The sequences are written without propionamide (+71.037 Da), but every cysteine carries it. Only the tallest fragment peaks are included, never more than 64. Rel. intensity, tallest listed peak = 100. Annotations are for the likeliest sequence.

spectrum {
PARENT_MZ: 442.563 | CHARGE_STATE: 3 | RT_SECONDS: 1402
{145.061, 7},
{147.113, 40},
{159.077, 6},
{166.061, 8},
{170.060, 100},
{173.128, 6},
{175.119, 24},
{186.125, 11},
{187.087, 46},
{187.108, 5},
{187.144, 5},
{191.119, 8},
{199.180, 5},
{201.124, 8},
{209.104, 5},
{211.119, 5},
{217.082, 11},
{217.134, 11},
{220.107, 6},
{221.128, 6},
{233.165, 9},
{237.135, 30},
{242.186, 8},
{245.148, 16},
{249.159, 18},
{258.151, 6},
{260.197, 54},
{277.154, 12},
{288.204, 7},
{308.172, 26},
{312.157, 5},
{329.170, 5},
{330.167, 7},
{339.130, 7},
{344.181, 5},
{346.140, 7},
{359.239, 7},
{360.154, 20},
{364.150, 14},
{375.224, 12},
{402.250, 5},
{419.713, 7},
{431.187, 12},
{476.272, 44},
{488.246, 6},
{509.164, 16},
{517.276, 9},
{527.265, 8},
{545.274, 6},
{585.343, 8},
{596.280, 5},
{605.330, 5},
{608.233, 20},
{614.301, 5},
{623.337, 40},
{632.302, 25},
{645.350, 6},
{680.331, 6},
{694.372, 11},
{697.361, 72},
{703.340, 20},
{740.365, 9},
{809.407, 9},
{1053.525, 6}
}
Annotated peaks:
ion	m/z
y1 +K	147.113
y2 +L	260.197
y3 +D	375.224
y4 +T	476.272
y5 +F	623.337
y6 +A	694.372
y7 +D	809.407
y9 +PF	1053.525
y9++	527.265
b2 +SG	145.061
b5 +KPF	517.276
b6 +D	632.302
b7 +A	703.340
y2-H2O	242.186
y5-H2O	605.330
int(TDL-H2O)	312.157
int(TDL)	330.167
int(FTD-H2O)	346.140
int(PFD)	360.154
int(FTD)	364.150
int(KPFD)	488.246
Leading candidate: SGKPFDAFTDLK
Confidence in the match: 99%
PTMs: none
Chemical formula: C61H92N14O19
Monoisotopic mass: 1324.6663 Da
Matched intensity: 37%
Backbone bonds with an ion: 9 of 11
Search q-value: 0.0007
Measured neutral mass: 1324.667 Da
Residues the ladder does not order: S1-G2, P4-F5

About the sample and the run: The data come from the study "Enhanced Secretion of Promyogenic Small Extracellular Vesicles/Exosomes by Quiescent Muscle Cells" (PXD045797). The sample under study is from Mus musculus. Experimental condition: strain: C2C12A2 myoblast subclone; material: small extracellular vesicles (exosomes) from culture supernatant; extract: ultracentrifugation exosome pellet, SDS-PAGE in-gel trypsin digest. Protein digestion was performed with trypsin. Peptides were fragmented with HCD and the spectra were recorded on Orbitrap Exploris 240.